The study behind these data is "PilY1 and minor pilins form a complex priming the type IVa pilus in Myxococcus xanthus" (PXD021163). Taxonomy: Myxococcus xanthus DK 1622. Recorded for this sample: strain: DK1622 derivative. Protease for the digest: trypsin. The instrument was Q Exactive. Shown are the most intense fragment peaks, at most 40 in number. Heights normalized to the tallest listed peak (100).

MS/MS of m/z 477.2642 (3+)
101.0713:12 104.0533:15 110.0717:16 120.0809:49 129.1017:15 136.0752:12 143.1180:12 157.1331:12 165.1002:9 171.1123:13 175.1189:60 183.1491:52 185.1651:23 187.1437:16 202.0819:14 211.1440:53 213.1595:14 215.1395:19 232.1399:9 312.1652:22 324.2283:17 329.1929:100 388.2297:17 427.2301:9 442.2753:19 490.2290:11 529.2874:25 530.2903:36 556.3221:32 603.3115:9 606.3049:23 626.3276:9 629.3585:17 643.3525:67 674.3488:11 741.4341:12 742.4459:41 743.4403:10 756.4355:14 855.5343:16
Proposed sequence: LGDFGLALSNLPGR (firm)
Calculated monoisotopic mass: 1428.7725 Da
Mass error: -1.2 ppm
Intensity explained: 60%
Bonds covered: 10 of 13
What each peak is:
120.08  imm. F
143.12  a2
165.10  y3++
171.11  b2
175.12  y1
183.15  LP-CO internal
202.08  SN internal
211.14  LP internal
232.14  y2
312.17  y3-NH3
329.19  y3
442.28  y4
490.23  b5
556.32  y5
603.31  b6
626.33  y6-NH3
643.35  y6
674.35  b7
756.44  y7